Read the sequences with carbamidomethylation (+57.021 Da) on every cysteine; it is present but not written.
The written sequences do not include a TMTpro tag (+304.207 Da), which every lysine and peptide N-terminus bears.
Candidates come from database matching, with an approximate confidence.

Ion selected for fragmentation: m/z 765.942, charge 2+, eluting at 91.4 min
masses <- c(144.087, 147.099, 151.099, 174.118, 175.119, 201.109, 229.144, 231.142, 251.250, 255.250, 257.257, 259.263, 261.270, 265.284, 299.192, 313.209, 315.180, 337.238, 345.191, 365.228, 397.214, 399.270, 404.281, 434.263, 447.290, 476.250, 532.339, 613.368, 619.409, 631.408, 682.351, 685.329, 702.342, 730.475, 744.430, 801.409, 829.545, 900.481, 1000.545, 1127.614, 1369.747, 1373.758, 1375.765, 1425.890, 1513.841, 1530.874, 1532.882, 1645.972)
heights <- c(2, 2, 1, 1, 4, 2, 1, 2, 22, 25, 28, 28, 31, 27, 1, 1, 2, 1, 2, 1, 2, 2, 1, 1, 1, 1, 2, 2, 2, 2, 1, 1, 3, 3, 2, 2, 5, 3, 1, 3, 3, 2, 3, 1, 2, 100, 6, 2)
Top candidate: VQVVVPEAETR
Confidence in the match: 0.90
PTMs: only the fixed ones; Chemical formula: C61[13C]7H116N16[15N]2O21; Calculated monoisotopic mass: 1529.8738 Da
Fragment ions: 175.12 -> y1, 404.28 -> b1, 476.25 -> y4, 532.34 -> b2, 631.41 -> b3, 702.34 -> y6, 730.48 -> b4, 801.41 -> y7, 829.55 -> b5, 900.48 -> y8, 1127.61 -> y10, 1530.87 -> parent

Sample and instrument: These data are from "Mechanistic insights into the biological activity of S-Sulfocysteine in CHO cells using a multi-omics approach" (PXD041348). Biological source: Cricetulus griseus. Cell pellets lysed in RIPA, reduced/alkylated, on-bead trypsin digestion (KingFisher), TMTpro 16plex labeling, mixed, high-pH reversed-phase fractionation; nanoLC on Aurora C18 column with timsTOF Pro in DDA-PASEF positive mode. Conditions of this sample: run type: fraction series; strain: CHO-K1 GS; material: cells; extract: tryptic peptides, high pH reversed-phase fraction; fraction: fraction 2. Enzyme used for proteolysis: trypsin. Note that the instrument was timsTOF Pro.